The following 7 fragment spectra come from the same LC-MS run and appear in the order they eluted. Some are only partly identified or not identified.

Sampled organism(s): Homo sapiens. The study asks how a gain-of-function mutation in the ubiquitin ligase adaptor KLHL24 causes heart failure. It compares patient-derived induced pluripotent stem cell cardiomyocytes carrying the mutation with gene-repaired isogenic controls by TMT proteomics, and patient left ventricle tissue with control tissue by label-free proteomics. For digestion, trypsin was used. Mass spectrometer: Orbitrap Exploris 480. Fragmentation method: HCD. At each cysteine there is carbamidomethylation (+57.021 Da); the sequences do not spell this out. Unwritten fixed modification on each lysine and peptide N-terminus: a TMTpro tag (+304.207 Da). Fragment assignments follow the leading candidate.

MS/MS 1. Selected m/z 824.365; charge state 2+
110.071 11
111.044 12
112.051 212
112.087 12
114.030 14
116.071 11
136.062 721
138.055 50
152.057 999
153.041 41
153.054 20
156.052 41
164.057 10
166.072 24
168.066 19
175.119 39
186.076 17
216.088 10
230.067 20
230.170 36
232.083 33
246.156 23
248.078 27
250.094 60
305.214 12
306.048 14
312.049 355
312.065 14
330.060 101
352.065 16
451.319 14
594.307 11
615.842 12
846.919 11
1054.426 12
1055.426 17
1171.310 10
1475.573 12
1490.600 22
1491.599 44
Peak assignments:
m/z 175.119: y1
m/z 246.156: y2
m/z 1054.426: y9
m/z 305.214: tag ion
m/z 112.087: imm. R-NH3
m/z 594.307: b3
Interpretation: SSDCASGLCCAR (toss-up)

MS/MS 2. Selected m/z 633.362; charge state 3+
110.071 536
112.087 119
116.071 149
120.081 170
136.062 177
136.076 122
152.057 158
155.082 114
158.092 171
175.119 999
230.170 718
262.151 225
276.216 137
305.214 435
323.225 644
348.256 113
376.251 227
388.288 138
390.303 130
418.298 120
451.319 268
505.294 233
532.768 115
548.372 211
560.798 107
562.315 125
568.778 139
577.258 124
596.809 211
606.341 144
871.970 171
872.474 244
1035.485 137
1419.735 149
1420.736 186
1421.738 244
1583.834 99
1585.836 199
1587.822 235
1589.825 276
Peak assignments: nothing assigned
Interpretation: no reliable match

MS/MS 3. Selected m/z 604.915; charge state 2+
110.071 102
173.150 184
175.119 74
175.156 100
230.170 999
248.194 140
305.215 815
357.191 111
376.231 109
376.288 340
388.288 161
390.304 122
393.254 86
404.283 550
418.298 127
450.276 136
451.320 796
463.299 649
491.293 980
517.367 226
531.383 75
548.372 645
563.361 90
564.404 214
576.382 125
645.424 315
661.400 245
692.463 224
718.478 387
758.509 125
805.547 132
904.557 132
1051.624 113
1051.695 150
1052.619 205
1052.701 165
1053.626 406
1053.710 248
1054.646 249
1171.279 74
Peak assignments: nothing assigned
Interpretation: no confident match

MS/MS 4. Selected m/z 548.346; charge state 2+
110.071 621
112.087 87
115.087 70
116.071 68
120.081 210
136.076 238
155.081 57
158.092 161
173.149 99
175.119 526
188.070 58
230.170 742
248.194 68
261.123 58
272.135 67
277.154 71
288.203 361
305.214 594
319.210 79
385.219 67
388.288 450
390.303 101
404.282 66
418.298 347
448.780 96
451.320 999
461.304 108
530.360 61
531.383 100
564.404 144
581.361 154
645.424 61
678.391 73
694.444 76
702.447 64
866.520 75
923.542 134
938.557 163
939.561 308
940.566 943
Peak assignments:
m/z 305.214: tag ion
m/z 175.119: y1
m/z 418.298: b1
m/z 136.076: imm. Y
m/z 158.092: y1-NH3
m/z 581.361: b2
m/z 390.303: a1
m/z 112.087: imm. R-NH3
m/z 694.444: b3
m/z 678.391: y6
m/z 272.135: y3-NH3
m/z 385.219: y4-NH3
Interpretation: IYILGGR (long shot)

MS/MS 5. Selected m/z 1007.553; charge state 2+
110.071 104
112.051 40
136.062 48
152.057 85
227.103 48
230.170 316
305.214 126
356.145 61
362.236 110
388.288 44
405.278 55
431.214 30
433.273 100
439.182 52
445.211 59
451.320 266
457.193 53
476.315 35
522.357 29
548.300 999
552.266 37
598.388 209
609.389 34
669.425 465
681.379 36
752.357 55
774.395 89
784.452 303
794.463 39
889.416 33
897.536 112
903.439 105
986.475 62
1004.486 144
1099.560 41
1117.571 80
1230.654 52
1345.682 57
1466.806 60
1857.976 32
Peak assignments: nothing assigned
Interpretation: unidentified

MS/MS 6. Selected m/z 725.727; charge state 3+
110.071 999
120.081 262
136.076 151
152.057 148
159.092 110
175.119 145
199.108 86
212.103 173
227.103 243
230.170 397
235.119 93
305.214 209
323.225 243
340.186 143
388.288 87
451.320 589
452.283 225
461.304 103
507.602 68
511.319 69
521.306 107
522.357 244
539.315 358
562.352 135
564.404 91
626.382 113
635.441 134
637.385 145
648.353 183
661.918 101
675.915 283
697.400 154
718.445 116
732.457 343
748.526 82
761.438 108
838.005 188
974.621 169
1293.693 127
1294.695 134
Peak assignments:
m/z 451.320: y1
m/z 732.457: y4-H2O
m/z 305.214: tag ion
m/z 648.353: b3
m/z 136.076: imm. Y
m/z 637.385: y3
m/z 562.352: y2-H2O
m/z 761.438: b4
Interpretation: DEVLSADYDLLGEK (likely)

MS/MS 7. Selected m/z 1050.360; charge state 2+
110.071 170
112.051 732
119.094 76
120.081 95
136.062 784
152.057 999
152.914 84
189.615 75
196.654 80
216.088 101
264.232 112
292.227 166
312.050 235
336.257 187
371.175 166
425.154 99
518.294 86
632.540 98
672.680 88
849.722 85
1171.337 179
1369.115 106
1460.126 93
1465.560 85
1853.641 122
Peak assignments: nothing assigned
Interpretation: none found